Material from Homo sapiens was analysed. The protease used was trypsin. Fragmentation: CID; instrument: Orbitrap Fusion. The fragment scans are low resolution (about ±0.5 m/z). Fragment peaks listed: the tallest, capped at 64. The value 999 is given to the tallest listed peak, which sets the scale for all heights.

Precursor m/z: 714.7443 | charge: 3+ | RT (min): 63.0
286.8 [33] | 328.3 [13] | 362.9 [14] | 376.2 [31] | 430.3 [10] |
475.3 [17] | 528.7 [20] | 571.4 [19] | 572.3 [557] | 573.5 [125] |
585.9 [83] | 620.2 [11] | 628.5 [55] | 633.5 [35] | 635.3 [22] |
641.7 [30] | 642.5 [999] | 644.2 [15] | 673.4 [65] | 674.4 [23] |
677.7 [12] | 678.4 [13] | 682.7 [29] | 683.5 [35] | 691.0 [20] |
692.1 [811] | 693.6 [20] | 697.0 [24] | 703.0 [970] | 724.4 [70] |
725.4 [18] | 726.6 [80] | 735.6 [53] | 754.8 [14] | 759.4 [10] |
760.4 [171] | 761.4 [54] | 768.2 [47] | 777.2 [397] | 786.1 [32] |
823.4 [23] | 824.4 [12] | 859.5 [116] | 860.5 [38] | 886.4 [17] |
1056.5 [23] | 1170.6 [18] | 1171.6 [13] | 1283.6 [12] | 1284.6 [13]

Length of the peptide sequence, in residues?
15 residues in total.

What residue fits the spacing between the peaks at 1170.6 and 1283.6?
Observed difference: 113.0. Matching residue: leucine or isoleucine (L/I). Residue mass: 113.1.

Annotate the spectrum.
376.2 y1
475.3 y2
572.3 y3
286.8 y3++
673.4 y4
760.4 y5
859.5 y6
886.4 b6
1056.5 b7
528.7 b7++
1170.6 b8
585.9 b8++
1283.6 b9
642.5 b9++
692.1 b10++
735.6 b11++
786.1 b12++
633.5 b9-H2O++
682.7 b10-H2O++
726.6 b11-H2O++ or b11-NH3++
573.5 y3 13C
674.4 y4 13C
761.4 y5 13C
860.5 y6 13C
1171.6 b8 13C

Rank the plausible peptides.
* (+229.16)-DGLQNEK(+42.01)NIVSTPVK(+229.16): almost certain

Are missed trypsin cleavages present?
Zero missed sites.